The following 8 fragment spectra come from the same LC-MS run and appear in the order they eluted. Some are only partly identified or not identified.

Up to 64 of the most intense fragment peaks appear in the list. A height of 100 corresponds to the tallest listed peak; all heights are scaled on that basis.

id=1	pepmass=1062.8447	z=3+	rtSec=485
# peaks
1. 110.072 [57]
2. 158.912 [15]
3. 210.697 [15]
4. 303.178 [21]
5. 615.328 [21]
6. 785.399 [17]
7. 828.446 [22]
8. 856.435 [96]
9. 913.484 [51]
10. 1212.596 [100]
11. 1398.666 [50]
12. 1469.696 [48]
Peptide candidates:
1. (tmt)-GPSGSP(ox)GAP(ox)GAQGLQGHAGEP(ox)GEP(ox)GQAGAIGAR | weak
Annotated peaks: 110.072 -> H immonium, 303.178 -> y3, 615.328 -> b5, 785.399 -> b7, 828.446 -> a8, 856.435 -> b8, 913.484 -> y10, 1212.596 -> y13, 1398.666 -> y15, 1469.696 -> y16

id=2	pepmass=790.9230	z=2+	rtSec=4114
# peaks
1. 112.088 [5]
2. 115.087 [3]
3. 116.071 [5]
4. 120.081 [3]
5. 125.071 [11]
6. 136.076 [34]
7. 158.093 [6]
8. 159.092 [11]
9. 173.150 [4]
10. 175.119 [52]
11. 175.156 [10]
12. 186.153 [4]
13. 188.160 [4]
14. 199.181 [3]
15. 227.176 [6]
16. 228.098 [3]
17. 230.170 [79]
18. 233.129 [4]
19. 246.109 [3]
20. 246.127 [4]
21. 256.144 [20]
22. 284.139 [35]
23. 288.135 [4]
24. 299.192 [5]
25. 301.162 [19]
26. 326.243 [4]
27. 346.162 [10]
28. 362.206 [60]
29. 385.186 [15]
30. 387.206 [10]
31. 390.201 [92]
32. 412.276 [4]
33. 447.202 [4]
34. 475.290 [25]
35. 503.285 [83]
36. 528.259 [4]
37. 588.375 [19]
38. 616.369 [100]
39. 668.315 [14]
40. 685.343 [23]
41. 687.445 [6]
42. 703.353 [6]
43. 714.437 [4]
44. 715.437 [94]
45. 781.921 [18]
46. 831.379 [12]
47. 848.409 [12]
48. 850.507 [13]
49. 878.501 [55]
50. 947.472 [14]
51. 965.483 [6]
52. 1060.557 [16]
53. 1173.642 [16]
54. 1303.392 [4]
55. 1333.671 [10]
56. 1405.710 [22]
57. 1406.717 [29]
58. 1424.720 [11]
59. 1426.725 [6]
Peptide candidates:
1. (tmt)-C(cam)LIVYP(ox)WTQR | weak
2. (tmt)-C(cam)LIVYPW(ox)TQR | very weak
Annotated peaks for the leading candidate: 112.088 -> R-NH3 immonium, 136.076 -> Y immonium, 158.093 -> y1-NH3, 159.092 -> W immonium, 175.119 -> y1, 199.181 -> internal-LI-CO, 227.176 -> internal-LI, 230.170 -> tag ion, 288.135 -> internal-WT, 326.243 -> internal-LIV, 362.206 -> a1, 390.201 -> b1, 475.290 -> a2, 503.285 -> b2, 588.375 -> a3, 616.369 -> b3, 685.343 -> y5-H2O, 687.445 -> a4, 703.353 -> y5, 715.437 -> b4, 781.921 -> prec-H2O^2, 848.409 -> y6-H2O, 850.507 -> a5, 878.501 -> b5, 947.472 -> y7-H2O, 965.483 -> y7, 1060.557 -> y8-H2O, 1173.642 -> y9-H2O

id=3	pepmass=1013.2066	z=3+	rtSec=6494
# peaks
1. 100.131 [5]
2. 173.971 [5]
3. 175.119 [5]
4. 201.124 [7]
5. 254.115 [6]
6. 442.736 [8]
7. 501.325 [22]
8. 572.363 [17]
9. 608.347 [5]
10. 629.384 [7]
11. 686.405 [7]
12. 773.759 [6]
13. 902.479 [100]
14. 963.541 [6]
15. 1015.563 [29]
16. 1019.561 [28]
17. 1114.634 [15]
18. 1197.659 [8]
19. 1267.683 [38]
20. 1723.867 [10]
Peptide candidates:
1. (tmt)-SIAAGGTDIVTVDGANVFTGGLNNYLLR | strong
Modifications: a TMT 6/10/11-plex tag on the N-terminus
From protein: Serotransferrin (tfa, B8JL43)
Residues: 62-89
Annotated peaks: 175.119 -> y1, 201.124 -> internal-VT, 501.325 -> b3, 572.363 -> b4, 629.384 -> b5, 686.405 -> b6, 902.479 -> b8, 1015.563 -> b9, 1019.561 -> y9, 1114.634 -> b10, 1267.683 -> y11, 1723.867 -> y16

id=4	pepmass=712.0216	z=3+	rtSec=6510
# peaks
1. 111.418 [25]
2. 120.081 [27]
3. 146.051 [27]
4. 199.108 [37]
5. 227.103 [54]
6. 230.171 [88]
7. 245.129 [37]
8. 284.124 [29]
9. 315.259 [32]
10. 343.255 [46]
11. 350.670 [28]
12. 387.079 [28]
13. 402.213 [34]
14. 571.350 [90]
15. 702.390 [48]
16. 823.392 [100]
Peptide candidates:
1. (tmt)-LPMMPEGPEVPFC(cam)PFR at M+1 | strong
Modifications: a TMT 6/10/11-plex tag on the N-terminus and carbamidomethylation on C13
From protein: Decorin (dcn, Q803T1)
Residues: 54-69
Annotated peaks: 120.081 -> F immonium, 199.108 -> internal-PE-CO, 227.103 -> internal-PE, 230.171 -> tag ion, 245.129 -> internal-PF, 284.124 -> internal-PEG, 315.259 -> a1, 343.255 -> b1, 402.213 -> y3-NH3, 571.350 -> b3, 702.390 -> b4, 823.392 -> y6

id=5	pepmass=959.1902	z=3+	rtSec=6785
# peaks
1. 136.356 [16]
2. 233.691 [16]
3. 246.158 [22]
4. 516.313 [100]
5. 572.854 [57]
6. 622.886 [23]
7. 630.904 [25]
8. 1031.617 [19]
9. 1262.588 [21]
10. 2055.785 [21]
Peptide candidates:
1. (tmt)-K(tmt)LESDLVQIQSEVEDTVQEAR at M+1 | weak
Annotated peaks: 246.158 -> y2, 516.313 -> b5^2, 572.854 -> b6^2, 1031.617 -> b5, 1262.588 -> y11

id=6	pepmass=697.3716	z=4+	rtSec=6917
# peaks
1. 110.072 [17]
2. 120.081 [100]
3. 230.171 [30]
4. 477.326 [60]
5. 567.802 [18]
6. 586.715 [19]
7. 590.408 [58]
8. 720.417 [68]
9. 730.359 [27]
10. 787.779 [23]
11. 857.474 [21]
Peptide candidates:
1. (tmt)-TLEFHFEPNDFFTQTILTK(tmt) | strong
Modifications: a TMT 6/10/11-plex tag on the N-terminus and a TMT 6/10/11-plex tag on K19
From protein: Nucleosome assembly protein 1-like 1 isoform X1 (nap1l1, A0A8M2BJ06)
Residues: 212-230
Annotated peaks: 110.072 -> H immonium, 120.081 -> F immonium, 230.171 -> tag ion, 477.326 -> y2, 590.408 -> y3, 720.417 -> b4, 730.359 -> b10^2, 857.474 -> b5

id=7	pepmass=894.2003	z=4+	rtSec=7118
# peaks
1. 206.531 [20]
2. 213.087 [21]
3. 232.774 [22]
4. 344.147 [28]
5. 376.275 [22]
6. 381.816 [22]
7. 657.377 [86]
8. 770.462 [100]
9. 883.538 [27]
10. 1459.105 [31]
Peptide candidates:
1. (tmt)-EQVALLVDLDDVAEEDPDLVESVC(cam)ENAK(tmt) at M+1 | weak
Annotated peaks: 213.087 -> internal-DP, 344.147 -> internal-DLD, 376.275 -> y1, 657.377 -> b4, 770.462 -> b5, 883.538 -> b6

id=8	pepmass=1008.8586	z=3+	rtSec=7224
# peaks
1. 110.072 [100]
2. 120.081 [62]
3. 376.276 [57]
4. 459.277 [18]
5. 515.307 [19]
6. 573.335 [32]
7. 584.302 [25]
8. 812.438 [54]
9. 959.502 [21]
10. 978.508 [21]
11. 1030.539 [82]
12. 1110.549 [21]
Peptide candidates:
1. (tmt)-LGDPAEFAHLVTSIAENPMIN(deam)GEVIR at M+1 | weak
Annotated peaks: 110.072 -> H immonium, 120.081 -> F immonium, 515.307 -> b3, 573.335 -> y5, 584.302 -> b9^2, 812.438 -> b6, 959.502 -> b7, 1030.539 -> b8

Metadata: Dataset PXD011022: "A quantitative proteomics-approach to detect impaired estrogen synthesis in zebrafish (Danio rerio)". The sample was taken from Danio rerio. Zebrafish were exposed for 21 days to the aromatase inhibitor fadrozole at 0, 0.1, 1 and 10 µg/L in a fish short-term reproduction assay to link aromatase inhibition with reproductive effects. Liver and gonad proteomes of each sex were quantified by TMT-6plex, with the dose groups and replicates pooled into one multiplexed run per tissue. Experimental condition: material: testis; time: 21 days exposure. For digestion, trypsin was used. Spectra were acquired on Q Exactive.